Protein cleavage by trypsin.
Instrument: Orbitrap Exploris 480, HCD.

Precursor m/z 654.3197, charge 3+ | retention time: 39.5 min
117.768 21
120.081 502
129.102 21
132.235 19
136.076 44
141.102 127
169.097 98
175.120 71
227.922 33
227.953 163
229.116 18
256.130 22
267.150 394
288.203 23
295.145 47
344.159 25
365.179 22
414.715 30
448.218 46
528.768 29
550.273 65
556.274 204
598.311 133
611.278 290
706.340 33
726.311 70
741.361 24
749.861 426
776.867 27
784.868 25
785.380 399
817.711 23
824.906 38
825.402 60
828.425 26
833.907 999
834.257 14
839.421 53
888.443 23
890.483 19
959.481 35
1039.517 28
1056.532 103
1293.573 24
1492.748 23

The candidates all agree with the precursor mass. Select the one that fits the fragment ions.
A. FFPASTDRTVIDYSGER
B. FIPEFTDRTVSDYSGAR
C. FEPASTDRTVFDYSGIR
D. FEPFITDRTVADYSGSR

The answer is FFPASTDRTVIDYSGER, option A.

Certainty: 99%
Explained peaks: 175.120 y1+, 448.218 y4+, 611.278 y5+, 726.311 y6+, 1039.517 y9+, 598.311 y10++, 706.340 y12++, 749.861 y13++, 785.380 y14++, 833.907 y15++, 556.274 y15+++, 295.145 b2+, 550.273 b5+, 344.159 y3-NH3+, 741.361 y13-NH3++, 776.867 y14-NH3++, 824.906 y15-H2O++, 825.402 y15-NH3++, 267.150 a2+, 141.102 int PA-CO, 169.097 int PA, 256.130 int PAS, 120.081 immonium F, 136.076 immonium Y